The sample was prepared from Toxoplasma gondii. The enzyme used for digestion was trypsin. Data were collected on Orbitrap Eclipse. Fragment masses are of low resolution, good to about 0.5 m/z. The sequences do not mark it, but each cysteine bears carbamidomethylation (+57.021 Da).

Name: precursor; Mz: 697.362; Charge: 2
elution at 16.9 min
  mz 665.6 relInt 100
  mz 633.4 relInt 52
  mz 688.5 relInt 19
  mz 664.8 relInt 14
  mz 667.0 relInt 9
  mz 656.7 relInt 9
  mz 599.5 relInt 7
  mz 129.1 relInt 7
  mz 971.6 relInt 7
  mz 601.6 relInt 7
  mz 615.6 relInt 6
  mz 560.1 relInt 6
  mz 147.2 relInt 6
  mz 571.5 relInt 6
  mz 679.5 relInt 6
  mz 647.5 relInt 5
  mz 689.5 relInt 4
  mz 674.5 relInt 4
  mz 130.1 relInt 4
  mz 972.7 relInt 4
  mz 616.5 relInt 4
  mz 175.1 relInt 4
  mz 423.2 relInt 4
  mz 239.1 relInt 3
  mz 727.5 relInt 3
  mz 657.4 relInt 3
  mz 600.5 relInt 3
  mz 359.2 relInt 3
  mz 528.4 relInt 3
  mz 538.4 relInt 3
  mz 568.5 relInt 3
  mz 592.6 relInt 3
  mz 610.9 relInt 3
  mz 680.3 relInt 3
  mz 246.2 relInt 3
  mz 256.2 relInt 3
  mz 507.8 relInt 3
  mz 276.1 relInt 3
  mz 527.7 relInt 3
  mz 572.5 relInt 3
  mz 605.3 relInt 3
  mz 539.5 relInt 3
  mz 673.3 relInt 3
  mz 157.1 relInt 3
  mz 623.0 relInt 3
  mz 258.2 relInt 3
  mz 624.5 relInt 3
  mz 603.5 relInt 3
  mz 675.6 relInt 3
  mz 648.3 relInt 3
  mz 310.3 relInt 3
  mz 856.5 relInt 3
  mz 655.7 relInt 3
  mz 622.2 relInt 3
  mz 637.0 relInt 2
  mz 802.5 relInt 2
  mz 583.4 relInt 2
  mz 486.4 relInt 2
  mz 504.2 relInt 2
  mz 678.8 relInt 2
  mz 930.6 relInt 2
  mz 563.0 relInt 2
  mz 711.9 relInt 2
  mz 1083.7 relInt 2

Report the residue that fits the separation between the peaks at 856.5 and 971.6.
The interval measures 115.1 and matches aspartate (D), residue mass 115.0.

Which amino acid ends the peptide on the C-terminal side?
Lysine (K).

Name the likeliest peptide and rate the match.
  RVPFVKEDM(+15.99)EK, probability 99%

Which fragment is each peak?
147.2 y(1), 239.1 b(2)-NH3, 256.2 b(2), 258.2 y(2)-H2O, 276.1 y(2), 423.2 y(3), 538.4 y(4), 571.5 a(5), 599.5 b(5), 600.5 b(5) isotope, 688.5 parent-H2O^2, 727.5 b(6), 856.5 b(7), 971.6 b(8), 972.7 b(8) isotope

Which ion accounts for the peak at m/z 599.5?
Identity of m/z 599.5: b(5) - the first 5 residues (RVPFV), charge 1+.